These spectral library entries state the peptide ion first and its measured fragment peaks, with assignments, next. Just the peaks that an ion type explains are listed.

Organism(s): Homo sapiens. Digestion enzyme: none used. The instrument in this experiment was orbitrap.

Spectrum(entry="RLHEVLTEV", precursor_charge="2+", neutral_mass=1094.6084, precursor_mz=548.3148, peakList=[(84.045,19,"imm E-18"),(86.097,59,"imm L/I"),(102.056,25,"imm E"),(118.087,23,"y1"),(203.103,23,"int. TE-28"),(229.119,68,"y2-18"),(231.098,44,"int. TE"),(268.652,48,"b4^2"),(318.185,100,"b5^2"),(374.728,31,"b6^2"),(407.250,18,"b3"),(416.247,94,"b7-18^2"),(425.253,21,"b7^2"),(480.771,19,"b8-18^2"),(536.294,66,"b4"),(607.367,16,"a5"),(635.365,88,"b5"),(720.454,36,"a6"),(748.447,64,"b6"),(821.497,17,"a7"),(831.483,33,"b7-18"),(849.496,21,"b7"),(978.549,15,"b8")])
Assignment confidence: 0.99

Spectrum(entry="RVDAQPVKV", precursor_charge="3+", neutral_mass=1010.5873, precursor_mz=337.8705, peakList=[(72.080,17,"imm V"),(84.045,100,"imm Q-17"),(84.082,19,"imm K-17"),(88.040,6,"imm D"),(101.072,21,"imm Q"),(112.088,2,"imm R-17"),(118.087,4,"y1"),(173.129,6,"y3^2"),(221.655,14,"y4^2"),(228.169,11,"y2-18"),(229.156,10,"y2-17"),(246.182,60,"y2"),(256.177,12,"b2"),(325.224,7,"int. PVK"),(345.250,8,"y3"),(353.195,2,"b3-18"),(354.178,4,"b3-17"),(371.205,95,"b3"),(414.246,6,"a4"),(442.242,47,"b4"),(442.305,39,"y4"),(542.308,3,"a5"),(553.340,14,"y5-17"),(570.297,6,"b5")])
Assignment confidence: 0.99

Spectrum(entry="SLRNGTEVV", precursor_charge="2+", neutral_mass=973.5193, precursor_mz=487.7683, peakList=[(72.082,100,"imm V"),(74.061,9,"imm T"),(84.045,9,"imm E-18"),(86.097,38,"imm L/I"),(102.056,10,"imm E"),(118.087,33,"y1"),(159.077,3,"int. GT"),(173.129,11,"a2"),(183.113,3,"b2-18"),(201.124,4,"b2"),(217.155,20,"y2"),(229.118,3,"int. EV"),(306.167,7,"b6-18^2"),(357.227,4,"b3"),(370.690,9,"b7-18^2"),(371.180,3,"b7-17^2"),(379.693,4,"b7^2"),(471.271,4,"b4"),(528.289,5,"b5"),(611.332,8,"b6-18"),(629.338,14,"b6"),(730.389,18,"a7"),(758.380,95,"b7"),(829.456,7,"a8"),(857.449,6,"b8")])
Assignment confidence: 0.99

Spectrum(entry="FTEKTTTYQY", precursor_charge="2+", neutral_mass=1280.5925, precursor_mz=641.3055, peakList=[(101.072,21,"imm Q"),(120.081,50,"imm F"),(136.076,100,"imm Y"),(182.082,33,"y1"),(203.103,4,"int. TT"),(221.129,23,"a2"),(231.117,7,"b2-18"),(237.123,6,"int. TY-28"),(240.135,6,"int. EK-18"),(247.108,12,"int. TY-18"),(249.124,14,"b2"),(258.144,3,"int. EK"),(265.118,4,"int. TY"),(292.130,42,"y2-18"),(293.114,26,"y2-17"),(310.141,9,"y2"),(359.194,5,"int. TEK"),(360.156,5,"b3-18"),(432.244,3,"int. KTTT"),(456.178,4,"y3-17"),(506.260,7,"b4"),(589.298,4,"b5-18"),(607.306,6,"b5"),(690.346,4,"b6-18"),(708.352,4,"b6"),(791.392,20,"b7-18"),(809.410,22,"b7"),(904.435,4,"y7"),(944.471,3,"a8"),(972.470,7,"b8"),(1033.485,5,"y8")])
Assignment confidence: 0.99

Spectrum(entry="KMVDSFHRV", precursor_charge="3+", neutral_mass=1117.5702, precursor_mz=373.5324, peakList=[(84.081,100,"imm K-17"),(104.054,15,"imm M"),(110.072,66,"imm H"),(120.081,29,"imm F"),(206.127,8,"y3^2"),(243.116,3,"b2-17"),(274.189,7,"y2"),(279.661,5,"y4^2"),(323.178,7,"y5^2"),(367.854,4,"precursor-17^3"),(411.247,29,"y3"),(430.225,6,"y7^2"),(495.745,3,"y8^2"),(558.319,7,"y4"),(645.349,19,"y5"),(742.364,3,"y6-18"),(743.356,5,"y6-17"),(760.376,64,"y6"),(859.444,9,"y7")])
Assignment confidence: 0.99